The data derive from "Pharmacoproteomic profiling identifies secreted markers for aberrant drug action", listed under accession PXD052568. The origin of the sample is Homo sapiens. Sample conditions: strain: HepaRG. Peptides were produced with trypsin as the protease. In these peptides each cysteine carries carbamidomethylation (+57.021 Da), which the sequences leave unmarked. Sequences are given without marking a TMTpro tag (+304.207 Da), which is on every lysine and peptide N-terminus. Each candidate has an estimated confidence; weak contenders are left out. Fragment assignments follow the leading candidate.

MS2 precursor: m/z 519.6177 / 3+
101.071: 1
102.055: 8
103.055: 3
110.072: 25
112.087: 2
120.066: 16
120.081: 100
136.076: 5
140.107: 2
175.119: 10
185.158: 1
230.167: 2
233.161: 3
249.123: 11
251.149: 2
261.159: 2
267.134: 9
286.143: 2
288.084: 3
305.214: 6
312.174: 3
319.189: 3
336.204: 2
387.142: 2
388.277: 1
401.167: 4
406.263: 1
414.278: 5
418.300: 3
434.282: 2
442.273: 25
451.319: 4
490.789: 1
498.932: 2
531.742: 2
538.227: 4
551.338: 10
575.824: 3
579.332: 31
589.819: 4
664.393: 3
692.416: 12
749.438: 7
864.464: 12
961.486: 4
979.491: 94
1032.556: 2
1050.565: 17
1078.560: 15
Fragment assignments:
120.066,y1 +T
267.134,y2 +F
442.273,b1 +H
579.332,b2 +H
692.416,b3 +L
749.438,b4 +G
864.464,b5 +D
979.491,b6 +D
1078.560,b7 +V
102.055,y1-H2O
249.123,y2-H2O
961.486,b6-H2O
414.278,a1
551.338,a2
1050.565,a7
251.149,internal HL
261.159,internal LF
288.084,internal GDD
401.167,internal LGDD
110.072,imm H
120.081,imm F
305.214,whole tag
Matches:
- HHLGDDVVLFT (0.99)
Chemical formula: C65[13C]7H110N16[15N]2O20
Calculated mass: 1555.8319 Da
Share of listed intensity explained: 85%
Cleavages seen: 9 of 10
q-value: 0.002
From protein: Beta-galactosidase (GLB1, P16278)
Organism: Homo sapiens
Cleavage: one end was not made by the enzyme
Order not shown by the fragments: V8-L9